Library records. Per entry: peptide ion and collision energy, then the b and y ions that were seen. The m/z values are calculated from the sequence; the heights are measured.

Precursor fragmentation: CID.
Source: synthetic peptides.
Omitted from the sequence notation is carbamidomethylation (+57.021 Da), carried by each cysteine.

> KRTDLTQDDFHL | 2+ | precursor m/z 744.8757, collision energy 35
269.161 8 y2
285.203 12 b2
358.208 1 b6++
386.251 1 b3
416.229 15 y3
422.238 1 b7++
438.198 1 y7++
501.278 11 b4
531.256 11 y4
537.265 1 b9++
552.254 1 y9++
602.778 1 y10++
610.799 1 b10++
614.362 6 b5
646.283 3 y5
679.328 100 b11++
680.828 9 y11++
715.410 2 b6
774.342 1 y6
843.468 4 b7
875.389 5 y7
958.495 24 b8
988.473 9 y8
1073.522 46 b9
1103.500 1 y9
1204.548 3 y10
1220.591 19 b10
1357.650 1 b11
1360.649 1 y11

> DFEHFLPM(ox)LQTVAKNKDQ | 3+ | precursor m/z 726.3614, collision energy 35
262.103 2 y2
263.103 3 b2
265.106 1 b4++
316.672 1 y5++
352.190 2 y6++
390.198 3 y3
392.145 2 b3
395.182 1 b6++
401.725 4 y7++
443.708 11 b7++
452.248 8 y8++
504.241 12 y4
516.278 5 y9++
517.226 24 b8++
529.204 24 b4
572.820 6 y10++
573.768 16 b9++
632.336 28 y5
637.797 12 b10++
646.337 9 y11++
676.273 44 b5
688.321 76 b11++
694.864 52 y12++
703.373 53 y6
737.855 2 b12++
751.406 46 y13++
773.374 8 b13++
789.357 100 b6
802.442 26 y7
824.940 66 y14++
837.421 1 b14++
886.409 30 b7
893.469 44 y15++
894.443 13 b15++
903.489 47 y8
958.490 22 b16++
1016.004 15 b17++
1031.525 8 y17++
1031.548 8 y9
1033.445 26 b8
1144.632 3 y10
1146.529 13 b9
1274.587 4 b10
1291.667 1 y11
1375.635 2 b11
1388.720 2 y12
1474.703 2 b12
1501.804 1 y13
1545.741 1 b13
1673.836 1 b14

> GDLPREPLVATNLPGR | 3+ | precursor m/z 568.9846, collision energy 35
173.056 2 b2
175.119 2 y1
221.642 1 y4++
232.140 1 y2
270.150 3 b5++
286.140 4 b3
329.188 64 y6++
329.193 64 y3
364.706 13 y7++
383.193 4 b4
383.198 4 b7++
414.240 14 y8++
439.740 42 b8++
442.277 36 y4
489.274 100 b9++
519.309 8 y10++
524.793 67 b10++
539.294 9 b5
556.320 72 y5
575.317 10 b11++
583.830 5 y11++
632.338 30 b12++
657.368 31 y6
661.881 3 y12++
668.336 5 b6
688.880 96 b13++
710.407 37 y13++
728.405 35 y7
737.407 6 b14++
765.389 3 b7
765.917 3 b15++
824.462 1 y15++
827.473 8 y8
878.473 31 b8
940.557 1 y9
977.541 33 b9
1037.610 1 y10
1048.579 5 b10
1149.626 1 b11

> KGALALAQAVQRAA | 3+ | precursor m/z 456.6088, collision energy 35
129.084 1 b3++
159.100 1 y3++
161.092 4 y2
186.124 1 b2
221.145 1 b5++
223.130 4 y4++
257.161 1 b3
272.664 25 y5++
277.687 1 b6++
308.182 17 y6++
313.205 23 b7++
317.193 27 y3
370.245 7 b4
372.212 19 y7++
377.235 43 b8++
407.730 6 y8++
412.753 91 b9++
441.282 12 b5
445.252 100 y4
462.287 13 b10++
464.272 1 y9++
499.791 1 y10++
526.317 19 b11++
544.320 61 y5
554.366 23 b6
556.333 1 y11++
591.851 2 y12++
604.367 42 b12++
615.357 46 y6
620.362 1 y13++
625.403 23 b7
639.886 44 b13++
743.416 3 y7
753.462 20 b8
814.453 1 y8
824.499 31 b9
923.567 2 b10
1278.764 1 b13

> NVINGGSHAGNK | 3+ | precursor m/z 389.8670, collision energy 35
131.081 1 y2++
147.113 12 y1
195.111 1 y4++
214.119 1 b2
261.156 30 y2
307.156 2 y6++
318.177 2 y3
327.203 2 b3
335.667 6 y7++
421.199 3 y9++
454.223 100 b10++
477.741 44 y10++
498.267 10 b5
511.244 16 b11++
526.273 5 y5
555.289 1 b6
613.305 1 y6
642.321 1 b7
670.327 1 y7
727.348 1 y8
779.379 2 b8
850.417 1 b9

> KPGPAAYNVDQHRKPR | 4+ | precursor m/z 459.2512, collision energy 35
142.092 1 b3++
175.119 1 y1
186.127 1 y4+++
190.618 1 b4++
200.637 1 y3++
226.137 5 b5++
226.155 5 b2
231.814 1 y5+++
261.655 2 b6++
272.172 1 y2
274.500 6 y6+++
283.176 4 b3
312.842 3 y7+++
343.187 4 b7++
345.865 7 y8+++
347.217 2 y5++
380.229 1 b4
383.879 15 y9+++
400.208 7 b8++
400.267 7 y3
411.246 12 y6++
426.879 9 b12+++
438.234 24 y10+++
468.760 34 y7++
478.913 1 b13+++
485.592 2 y12+++
507.256 2 b10++
518.294 59 y8++
521.611 1 b14+++
522.303 37 b6
569.301 55 y15+++
571.285 1 b11++
575.315 100 y9++
639.815 35 b12++
656.847 21 y10++
685.367 10 b7
693.427 1 y5
717.865 1 b13++
776.411 1 y13++
799.410 7 b8
804.921 1 y14++
821.485 1 y6
830.439 1 b15++
853.448 1 y15++
898.478 1 b9
936.512 1 y7
1013.505 1 b10